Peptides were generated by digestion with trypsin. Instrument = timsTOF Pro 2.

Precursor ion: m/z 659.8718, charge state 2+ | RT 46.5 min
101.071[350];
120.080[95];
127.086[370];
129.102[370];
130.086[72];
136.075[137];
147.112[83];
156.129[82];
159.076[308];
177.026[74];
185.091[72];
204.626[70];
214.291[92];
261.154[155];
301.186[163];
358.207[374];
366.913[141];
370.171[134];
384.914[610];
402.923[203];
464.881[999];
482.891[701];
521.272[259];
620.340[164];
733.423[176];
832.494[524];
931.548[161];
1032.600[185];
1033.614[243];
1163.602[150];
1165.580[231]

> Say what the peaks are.
m/z 147.112: y1 +K
m/z 301.186: y3 +PG
m/z 358.207: y4 +G
m/z 521.272: y5 +Y
m/z 620.340: y6 +V
m/z 733.423: y7 +L
m/z 832.494: y8 +V
m/z 1032.600: y10 +TV
m/z 159.076: b2 +SA
m/z 129.102: y1-H2O
m/z 130.086: y1-NH3
m/z 370.171: b4-H2O
m/z 101.071: Q immonium
m/z 136.075: Y immonium

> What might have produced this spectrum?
{"SAQTVVLVYGPGK": "99%"}

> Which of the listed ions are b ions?
b2.

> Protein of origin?
Uncharacterized protein (GSPATT00039636001, A0DLT7), residues 817 to 829.

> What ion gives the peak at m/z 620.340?
m/z 620.340 is y6: the last 6 residues (VYGPGK), charge 1+.

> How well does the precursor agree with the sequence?
The calculated m/z equals 659.8719; accordingly, the error equals -0.2 ppm.